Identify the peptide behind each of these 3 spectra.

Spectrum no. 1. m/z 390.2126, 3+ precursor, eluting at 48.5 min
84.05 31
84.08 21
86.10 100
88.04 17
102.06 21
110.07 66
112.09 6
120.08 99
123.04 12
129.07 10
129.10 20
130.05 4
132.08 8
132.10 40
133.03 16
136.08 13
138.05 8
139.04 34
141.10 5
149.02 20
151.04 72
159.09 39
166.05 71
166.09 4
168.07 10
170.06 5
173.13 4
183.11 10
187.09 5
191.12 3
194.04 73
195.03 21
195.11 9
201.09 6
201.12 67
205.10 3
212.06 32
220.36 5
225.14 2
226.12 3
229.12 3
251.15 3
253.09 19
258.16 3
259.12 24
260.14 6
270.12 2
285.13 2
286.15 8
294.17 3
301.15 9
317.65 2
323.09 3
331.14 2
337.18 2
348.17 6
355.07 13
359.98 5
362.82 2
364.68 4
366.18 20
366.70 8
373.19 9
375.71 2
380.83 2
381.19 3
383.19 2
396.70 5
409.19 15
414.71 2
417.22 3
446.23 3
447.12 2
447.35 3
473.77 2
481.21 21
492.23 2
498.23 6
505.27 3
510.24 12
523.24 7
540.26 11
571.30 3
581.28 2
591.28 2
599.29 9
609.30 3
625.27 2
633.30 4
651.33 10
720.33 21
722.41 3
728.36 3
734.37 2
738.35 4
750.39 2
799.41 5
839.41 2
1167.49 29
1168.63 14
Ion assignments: 132.10 y1 +L; 294.17 b2 +RH; 409.19 b3 +D; 205.10 b3 2+; 523.24 b4 +N; 651.33 b5 +K; 750.39 b6 +V; 375.71 b6 2+; 317.65 b5-NH3 2+; 366.70 b6-H2O 2+; 417.22 b7-H2O 2+; 722.41 a6; 1168.63 precursor; 84.08 imm. K-NH3; 86.10 imm. L/I; 88.04 imm. D; 110.07 imm. H; 112.09 imm. R-NH3; 159.09 imm. W
Suggested sequence: RHDNKVTWL
Certainty: 98%

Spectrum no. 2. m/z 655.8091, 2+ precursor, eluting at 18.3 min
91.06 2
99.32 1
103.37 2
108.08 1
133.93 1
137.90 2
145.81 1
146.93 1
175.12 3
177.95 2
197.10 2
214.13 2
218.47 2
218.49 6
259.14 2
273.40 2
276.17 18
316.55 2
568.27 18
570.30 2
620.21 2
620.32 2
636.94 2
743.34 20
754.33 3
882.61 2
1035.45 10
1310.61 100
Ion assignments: 175.12 y1 +R; 276.17 y2 +T; 568.27 y4 +YE; 754.33 y6 +AD; 214.13 b2 +GR; 743.34 b7; 1035.45 b9 +YE; 259.14 y2-NH3; 197.10 b2-NH3; 1310.61 precursor
Suggested sequence: GRQSQADYETR
Certainty: 99%

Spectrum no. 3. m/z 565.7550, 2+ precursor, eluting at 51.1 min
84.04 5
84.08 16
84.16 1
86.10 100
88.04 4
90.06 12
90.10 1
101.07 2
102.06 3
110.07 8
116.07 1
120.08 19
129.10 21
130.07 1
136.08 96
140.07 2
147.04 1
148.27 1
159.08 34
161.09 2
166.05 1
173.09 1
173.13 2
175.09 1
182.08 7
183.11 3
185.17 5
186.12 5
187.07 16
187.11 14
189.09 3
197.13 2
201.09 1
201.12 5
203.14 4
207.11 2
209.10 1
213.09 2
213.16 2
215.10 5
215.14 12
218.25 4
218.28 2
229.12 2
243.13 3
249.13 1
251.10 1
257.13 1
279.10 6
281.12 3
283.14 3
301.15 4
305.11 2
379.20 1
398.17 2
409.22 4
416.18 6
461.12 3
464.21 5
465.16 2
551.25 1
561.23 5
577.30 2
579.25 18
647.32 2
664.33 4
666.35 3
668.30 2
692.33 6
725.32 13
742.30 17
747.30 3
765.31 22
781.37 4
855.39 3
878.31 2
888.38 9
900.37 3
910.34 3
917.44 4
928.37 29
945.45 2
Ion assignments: 90.06 y1 +A; 203.14 y2 +I; 666.35 y6; 781.37 y7 +D; 187.07 b2 +DA; 465.16 b4 +YD; 765.31 b7 +GKD; 928.37 b8 +Y; 464.21 y8-NH3 2+; 747.30 b7-H2O; 88.04 a1; 159.08 a2; 186.12 int(GK); 251.10 int(YD-CO); 279.10 int(YD); 301.15 int(DGK); 416.18 int(DGKD); 84.08 imm. K-NH3; 86.10 imm. L/I; 136.08 imm. Y
Suggested sequence: DAYDGKDYIA
Certainty: 90%

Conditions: Organism of origin: Homo sapiens. Sample conditions: extract: MHC class I immunoprecipitated peptides. The peptides were measured without protease digestion. Instrument of acquisition: orbitrap.